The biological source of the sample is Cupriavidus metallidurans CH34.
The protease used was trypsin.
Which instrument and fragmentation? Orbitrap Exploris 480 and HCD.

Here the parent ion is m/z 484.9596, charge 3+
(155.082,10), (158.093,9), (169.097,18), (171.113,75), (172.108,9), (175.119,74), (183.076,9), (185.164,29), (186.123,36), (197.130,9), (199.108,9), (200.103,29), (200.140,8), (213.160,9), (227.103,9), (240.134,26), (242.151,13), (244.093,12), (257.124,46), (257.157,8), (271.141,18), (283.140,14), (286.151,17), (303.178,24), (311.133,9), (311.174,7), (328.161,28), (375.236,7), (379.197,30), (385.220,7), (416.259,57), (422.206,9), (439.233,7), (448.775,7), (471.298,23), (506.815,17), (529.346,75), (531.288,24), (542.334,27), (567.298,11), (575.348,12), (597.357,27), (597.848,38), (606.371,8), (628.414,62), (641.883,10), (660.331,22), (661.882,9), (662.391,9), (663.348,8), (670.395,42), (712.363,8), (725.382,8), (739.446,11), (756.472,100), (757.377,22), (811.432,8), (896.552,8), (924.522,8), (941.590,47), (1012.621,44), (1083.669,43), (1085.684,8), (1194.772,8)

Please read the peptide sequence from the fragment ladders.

Taking the precursor at m/z 484.9596 with its charge of 3+, we get a neutral mass of 1451.857 Da.

y ions in order from the C-terminus, measured from water plus a proton (19.018):
y1 175.119: +156.101 = R
y2 303.178: +128.059 = Q
y3 416.259: +113.081 = L/I
y4 529.346: +113.087 = L/I
y5 628.414: +99.068 = V
y6 756.472: +128.058 = Q
y7 941.590: +185.118 = K(+57.02)
y8 1012.621: +71.031 = A
y9 1083.669: +71.048 = A
Gap from the last y ion to MH+: 369.20 = residues not identified by this step

In the b series, reading runs from the N-terminus and begins at a proton (1.007):
b2 171.113: +170.106 = maybe A + V, or G + L/I; order not shown
b3 242.151: +71.038 = A
b 924.522: +682.371 = residues not identified by this step

From b 242.151, y 1083.669 and the neutral mass: 128.05 = Q

Putting the steps together: {170.106}AQAAK(+57.02)QVLLQR. This is not a full sequence. L is written for L/I.

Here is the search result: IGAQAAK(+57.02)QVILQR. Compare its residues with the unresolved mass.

Gap 170.106 -> IG (170.106)
Its calculated mass is 1451.857 Da, and the precursor gives 1451.857.

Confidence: 0.90
Fragment ions:
y1-NH3	158.093
b2	171.113
internal AQ-CO	172.108
y1	175.119
internal VI-CO	185.164
internal AQ	200.103
internal VI	213.160
b3	242.151
internal GAQ	257.124
internal AQA	271.141
y2-NH3	286.151
y2	303.178
internal GAQA	328.161
internal AK(+57.02)Q	385.220
y3	416.259
y7 2+	471.298
y8 2+	506.815
y4	529.346
y9 2+	542.334
y10-NH3 2+	597.848
y10 2+	606.371
y5	628.414
y11 2+	641.883
y12-NH3 2+	661.882
y12 2+	670.395
y6-NH3	739.446
y6	756.472
b9	924.522
y7	941.590
y8	1012.621
y9	1083.669